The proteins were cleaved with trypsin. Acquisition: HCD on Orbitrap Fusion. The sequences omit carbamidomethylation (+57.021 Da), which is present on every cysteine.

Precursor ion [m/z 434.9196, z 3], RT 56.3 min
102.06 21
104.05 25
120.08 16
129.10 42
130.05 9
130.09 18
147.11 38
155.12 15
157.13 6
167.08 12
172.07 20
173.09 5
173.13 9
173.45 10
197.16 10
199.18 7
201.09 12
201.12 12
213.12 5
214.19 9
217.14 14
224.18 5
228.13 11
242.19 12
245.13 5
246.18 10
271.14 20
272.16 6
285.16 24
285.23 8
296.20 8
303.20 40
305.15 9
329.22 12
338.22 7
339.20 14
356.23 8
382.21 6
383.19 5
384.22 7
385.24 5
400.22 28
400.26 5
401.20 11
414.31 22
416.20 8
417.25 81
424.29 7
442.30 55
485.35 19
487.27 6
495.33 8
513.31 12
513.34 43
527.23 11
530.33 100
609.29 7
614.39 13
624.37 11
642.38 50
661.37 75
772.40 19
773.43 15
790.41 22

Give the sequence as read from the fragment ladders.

Taking the precursor at m/z 434.9196 with its charge of 3+, we get a neutral mass of 1301.737 Da.

y ladder from the C-terminus, baseline water + proton = 19.018:
y1 147.11: +128.09 = K
y2 246.18: +99.07 = V
y3 303.20: +57.02 = G
y4 417.25: +114.05 = N
y5 530.33: +113.08 = L/I
y6 661.37: +131.04 = M
y7 790.41: +129.04 = E
Intact peptide (MH+) less the final y ion: 512.33 = a gap that this step does not resolve

We read the b series from the N-terminus, starting from a proton (1.007):
b2 242.19: +241.18 = a gap that may be K + L/I (this step gives no order)
b3 329.22: +87.03 = S
b4 442.30: +113.08 = L/I
b5 513.34: +71.04 = A
b6 642.38: +129.04 = E
b7 773.43: +131.05 = M

So far the sequence reads <241.18>SLAEMLNGVK, with masses in place of the unread parts. Leu and Ile weigh the same, so both are written L.

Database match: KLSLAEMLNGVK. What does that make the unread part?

KL weighs 241.179, for the gap of 241.18.
The whole peptide comes to 1301.738 Da, against 1301.737 measured.

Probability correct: 0.99
Labelled peaks:
102.06 → imm. E
104.05 → imm. M
129.10 → y1-H2O
130.09 → y1-NH3
147.11 → y1
172.07 → int. NG
173.09 → int. AE-CO
173.13 → int. LS-CO
201.09 → int. AE
201.12 → int. LS
214.19 → a2
217.14 → int. ML-CO
224.18 → b2-H2O
228.13 → int. LN
242.19 → b2
245.13 → int. ML
246.18 → y2
271.14 → int. NGV
272.16 → int. SLA
285.16 → int. LNG
303.20 → y3
329.22 → b3
384.22 → int. LNGV
385.24 → int. LSLA
400.22 → y4-NH3
401.20 → int. SLAE
414.31 → a4
416.20 → int. MLNG
417.25 → y4
424.29 → b4-H2O
442.30 → b4
485.35 → a5
495.33 → b5-H2O
513.31 → y5-NH3
513.34 → b5
530.33 → y5
614.39 → a6
624.37 → b6-H2O
642.38 → b6
661.37 → y6
772.40 → y7-H2O
773.43 → b7
790.41 → y7